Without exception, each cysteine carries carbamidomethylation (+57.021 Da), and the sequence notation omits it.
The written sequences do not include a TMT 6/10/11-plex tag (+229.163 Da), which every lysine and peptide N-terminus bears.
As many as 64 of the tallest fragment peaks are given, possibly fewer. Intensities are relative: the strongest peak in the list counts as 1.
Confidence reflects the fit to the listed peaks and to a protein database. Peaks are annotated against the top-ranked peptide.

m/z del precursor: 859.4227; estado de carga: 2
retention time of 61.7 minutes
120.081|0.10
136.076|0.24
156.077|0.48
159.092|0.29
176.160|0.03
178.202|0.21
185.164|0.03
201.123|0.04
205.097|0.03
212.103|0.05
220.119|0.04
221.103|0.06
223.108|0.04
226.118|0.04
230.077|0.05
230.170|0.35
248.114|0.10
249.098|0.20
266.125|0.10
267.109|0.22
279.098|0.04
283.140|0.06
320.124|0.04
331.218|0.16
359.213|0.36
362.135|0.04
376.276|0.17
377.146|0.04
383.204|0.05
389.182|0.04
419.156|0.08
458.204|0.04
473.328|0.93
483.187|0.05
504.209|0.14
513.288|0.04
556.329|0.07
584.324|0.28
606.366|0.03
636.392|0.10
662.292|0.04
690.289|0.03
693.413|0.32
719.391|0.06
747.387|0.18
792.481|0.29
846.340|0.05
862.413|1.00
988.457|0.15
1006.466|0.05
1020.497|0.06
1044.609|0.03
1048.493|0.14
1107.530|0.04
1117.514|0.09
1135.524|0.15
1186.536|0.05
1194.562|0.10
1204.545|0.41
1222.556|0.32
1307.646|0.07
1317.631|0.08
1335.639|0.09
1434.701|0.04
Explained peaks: 156.077 -> y1 +H, 383.204 -> y3 +VQ, 359.213 -> b1 +E, 513.288 -> b3 +PG, 584.324 -> b4 +A, 747.387 -> b5 +Y, 862.413 -> b6 +D, 1048.493 -> b7 +W, 1135.524 -> b8 +S, 1222.556 -> b9 +S, 1335.639 -> b10 +I, 1434.701 -> b11 +V, 266.125 -> y2-H2O, 267.109 -> y2-NH3, 1117.514 -> b8-H2O, 1204.545 -> b9-H2O, 1317.631 -> b10-H2O, 331.218 -> a1, 556.329 -> a4, 719.391 -> a5, 1020.497 -> a7, 1107.530 -> a8, 1194.562 -> a9, 1307.646 -> a10, 201.123 -> SI internal, 226.118 -> PGA internal, 279.098 -> YD internal, 389.182 -> PGAY internal, 504.209 -> PGAYD internal, 690.289 -> PGAYDW internal, 136.076 -> imm. Y, 159.092 -> imm. W, 230.170 -> whole tag
Proposed peptides:
- EPGAYDWSSIVQH, probability 99%
PTMs: only the fixed ones; Chemical formula: C75[13C]4H113N18[15N]O24; Monoisotopic mass: 1716.8310 Da; Intensity explained: 62%; Species: Mus musculus; Neutral mass: 1716.831 Da; Order not fixed by the main ion series: P2-G3

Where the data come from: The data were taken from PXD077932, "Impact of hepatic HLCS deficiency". Organism: Mus musculus. The sample: run type: fraction series; material: liver; genotype: Hlcs floxed; time: 24 h fasted; tmt mix: eGFP-injected control and iCre-injected Hlcs liver knockout; fraction: 14. Protease: trypsin. Fragment spectra were generated by HCD and measured on Orbitrap Fusion Lumos.